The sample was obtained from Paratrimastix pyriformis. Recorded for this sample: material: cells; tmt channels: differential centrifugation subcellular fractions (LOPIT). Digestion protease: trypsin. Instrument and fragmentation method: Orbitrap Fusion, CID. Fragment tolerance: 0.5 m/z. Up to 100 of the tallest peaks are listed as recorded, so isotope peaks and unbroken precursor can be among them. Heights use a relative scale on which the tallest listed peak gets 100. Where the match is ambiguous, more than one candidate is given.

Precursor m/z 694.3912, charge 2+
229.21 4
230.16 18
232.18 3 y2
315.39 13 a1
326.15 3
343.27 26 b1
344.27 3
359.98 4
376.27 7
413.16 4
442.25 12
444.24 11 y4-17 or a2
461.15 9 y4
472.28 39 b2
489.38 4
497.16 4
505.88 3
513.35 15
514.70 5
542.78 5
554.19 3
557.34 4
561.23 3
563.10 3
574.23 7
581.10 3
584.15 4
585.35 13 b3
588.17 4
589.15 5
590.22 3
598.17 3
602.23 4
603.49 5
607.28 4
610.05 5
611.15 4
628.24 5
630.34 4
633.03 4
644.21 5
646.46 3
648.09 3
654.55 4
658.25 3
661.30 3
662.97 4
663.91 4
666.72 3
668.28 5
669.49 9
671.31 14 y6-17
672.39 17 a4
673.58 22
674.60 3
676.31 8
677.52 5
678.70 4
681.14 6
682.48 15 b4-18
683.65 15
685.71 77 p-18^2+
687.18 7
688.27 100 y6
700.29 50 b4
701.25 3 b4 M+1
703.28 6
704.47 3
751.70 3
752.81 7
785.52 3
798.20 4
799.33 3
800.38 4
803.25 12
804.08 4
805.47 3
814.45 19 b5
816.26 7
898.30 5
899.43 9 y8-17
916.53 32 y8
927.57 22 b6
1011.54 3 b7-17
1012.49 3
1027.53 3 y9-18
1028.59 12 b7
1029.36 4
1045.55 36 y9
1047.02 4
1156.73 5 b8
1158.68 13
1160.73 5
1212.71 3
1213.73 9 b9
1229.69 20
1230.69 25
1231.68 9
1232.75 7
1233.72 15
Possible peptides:
- (tmt)-LELDNITQGR | 99%
Modifications: a TMT 6/10/11-plex tag on the N-terminus
Chemical formula: C56[13C]4H103N16[15N]O20
Calculated mass: 1386.7670 Da
Mass error: +0.6 ppm
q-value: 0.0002
Precursor neutral mass: 1386.768 Da